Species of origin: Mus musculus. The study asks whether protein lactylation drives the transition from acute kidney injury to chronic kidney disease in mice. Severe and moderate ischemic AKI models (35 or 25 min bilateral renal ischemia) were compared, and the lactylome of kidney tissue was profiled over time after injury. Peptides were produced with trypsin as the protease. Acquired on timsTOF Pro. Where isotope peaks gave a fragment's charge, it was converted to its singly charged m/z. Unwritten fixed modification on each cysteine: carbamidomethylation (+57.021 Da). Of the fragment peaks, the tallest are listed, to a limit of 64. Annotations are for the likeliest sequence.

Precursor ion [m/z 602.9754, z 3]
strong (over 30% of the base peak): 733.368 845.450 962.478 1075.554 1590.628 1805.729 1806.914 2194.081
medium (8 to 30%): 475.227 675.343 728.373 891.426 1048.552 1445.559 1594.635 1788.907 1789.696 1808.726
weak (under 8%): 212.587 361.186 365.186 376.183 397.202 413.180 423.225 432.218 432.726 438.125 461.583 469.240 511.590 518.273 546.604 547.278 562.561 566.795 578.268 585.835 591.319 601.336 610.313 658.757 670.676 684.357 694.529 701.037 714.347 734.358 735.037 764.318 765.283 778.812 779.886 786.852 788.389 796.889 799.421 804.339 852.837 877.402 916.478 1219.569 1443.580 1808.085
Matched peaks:
361.186  y3 +EGR
475.227  y4 +N
675.343  y6 +SL
845.450  y8 +IG
423.225  y8++
916.478  y9 +A
728.373  b6
891.426  b7 +Y
962.478  b8 +A
1075.554  b9 +I
566.795  b10++ +G
610.313  b11++ +S
788.389  b14++ +LNE
714.347  y7-H2O
779.886  b14-NH3++
1806.914  parent
Potential peptides: {"IGHGYK(+72.02)YAIGSLNEGR": 0.90}
Elemental formula: C80H123N23O25
Calculated mass: 1805.9060 Da
Cleavages seen: 9 of 15
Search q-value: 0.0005
Organism: Mus musculus
Neutral mass: 1805.904 Da